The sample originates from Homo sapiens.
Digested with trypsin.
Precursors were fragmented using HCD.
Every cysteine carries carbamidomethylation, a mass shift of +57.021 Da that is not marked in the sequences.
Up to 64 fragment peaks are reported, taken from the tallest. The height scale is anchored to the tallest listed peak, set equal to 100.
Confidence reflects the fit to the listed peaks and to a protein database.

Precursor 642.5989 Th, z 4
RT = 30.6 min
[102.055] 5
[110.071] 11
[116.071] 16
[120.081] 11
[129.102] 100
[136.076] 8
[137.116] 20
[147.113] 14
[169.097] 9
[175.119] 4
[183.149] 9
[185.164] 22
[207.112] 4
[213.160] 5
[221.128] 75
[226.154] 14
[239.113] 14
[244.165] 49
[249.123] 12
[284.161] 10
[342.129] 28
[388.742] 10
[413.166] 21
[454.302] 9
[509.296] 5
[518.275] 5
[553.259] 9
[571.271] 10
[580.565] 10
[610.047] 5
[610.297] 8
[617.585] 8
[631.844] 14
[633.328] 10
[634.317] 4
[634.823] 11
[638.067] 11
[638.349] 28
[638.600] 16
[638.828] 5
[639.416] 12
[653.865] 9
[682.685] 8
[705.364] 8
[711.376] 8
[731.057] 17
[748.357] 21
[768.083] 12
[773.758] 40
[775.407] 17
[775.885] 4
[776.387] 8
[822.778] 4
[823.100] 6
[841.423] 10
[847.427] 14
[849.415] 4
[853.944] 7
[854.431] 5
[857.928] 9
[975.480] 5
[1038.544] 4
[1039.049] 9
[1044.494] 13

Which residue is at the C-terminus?
Residue: lysine (K).

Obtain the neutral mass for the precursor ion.
Subtract 1.00728 from the m/z and multiply the result by 4: 2566.366 Da.

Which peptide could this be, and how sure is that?
1. TFKGRGITGVEDKESWHGKPLPK - 99%

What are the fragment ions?
| m/z | ion |
|---|---|
| 102.055 | immonium E |
| 110.071 | immonium H |
| 120.081 | immonium F |
| 129.102 | y1-H2O |
| 147.113 | y1 |
| 221.128 | a2 |
| 226.154 | y2-H2O |
| 244.165 | y2 |
| 249.123 | b2 |
| 388.742 | y7²⁺ |
| 454.302 | y4 |
| 509.296 | b10²⁺ |
| 580.565 | y21⁴⁺ |
| 639.416 | y6 |
| 653.865 | y11²⁺ |
| 705.364 | b19³⁺ |
| 711.376 | y12²⁺ |
| 731.057 | y20³⁺ |
| 773.758 | y21³⁺ |
| 775.407 | b21³⁺ |
| 822.778 | y22³⁺ |
| 853.944 | y15²⁺ |